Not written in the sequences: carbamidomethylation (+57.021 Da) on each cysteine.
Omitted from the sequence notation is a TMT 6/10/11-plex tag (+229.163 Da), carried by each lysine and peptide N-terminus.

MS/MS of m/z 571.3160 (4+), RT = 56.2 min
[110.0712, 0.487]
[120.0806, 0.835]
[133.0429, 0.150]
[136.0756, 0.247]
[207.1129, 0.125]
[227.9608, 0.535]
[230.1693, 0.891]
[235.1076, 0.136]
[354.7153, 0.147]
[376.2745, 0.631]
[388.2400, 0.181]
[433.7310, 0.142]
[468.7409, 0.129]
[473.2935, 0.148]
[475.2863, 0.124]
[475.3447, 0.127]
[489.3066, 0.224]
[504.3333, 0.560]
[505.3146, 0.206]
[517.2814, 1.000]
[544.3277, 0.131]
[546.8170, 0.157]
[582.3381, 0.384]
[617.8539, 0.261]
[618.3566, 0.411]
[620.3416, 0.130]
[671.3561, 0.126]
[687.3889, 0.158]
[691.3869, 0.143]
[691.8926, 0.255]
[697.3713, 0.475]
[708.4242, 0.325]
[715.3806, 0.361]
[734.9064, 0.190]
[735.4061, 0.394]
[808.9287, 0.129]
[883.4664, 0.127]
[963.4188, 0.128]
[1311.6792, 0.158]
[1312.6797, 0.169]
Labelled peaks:
y1	376.27
y2	505.31
y3	620.34
y4^2	489.31
y5^2	546.82
y6^2	582.34
y7^2	617.85
y8^2	691.39
y9^2	734.91
b2	388.24
b3	517.28
b5	715.38
b5-H2O	697.37
b7-H2O	883.47
a5	687.39
internal SF-CO	207.11
internal SF	235.11
internal DK	473.29
internal ADK	544.33
imm. F	120.08
intact tag	230.17
Plausible peptides: {"ASEPTVSFAADKDEK": "99%"}
Calculated monoisotopic mass: 2281.2410 Da; From protein: Anon1A4 (Df31, O16043); Taxon: Drosophila melanogaster; Observed mass: 2281.235 Da; Stretches of unproven order: A1-S2, P4-T5

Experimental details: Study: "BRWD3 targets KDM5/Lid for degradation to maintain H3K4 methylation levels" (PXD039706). In terms of species, the sample is from Drosophila melanogaster. Experimental condition: material: embryos; time: 18-24 h after egg laying; extract: anti-HA immunoprecipitation; mixed conditions: BRWD3-HA IP and Oregon-R control IP, 3 replicates each. Proteins were subjected to digestion with trypsin. Tandem mass spectra were obtained on Orbitrap Fusion by means of HCD fragmentation.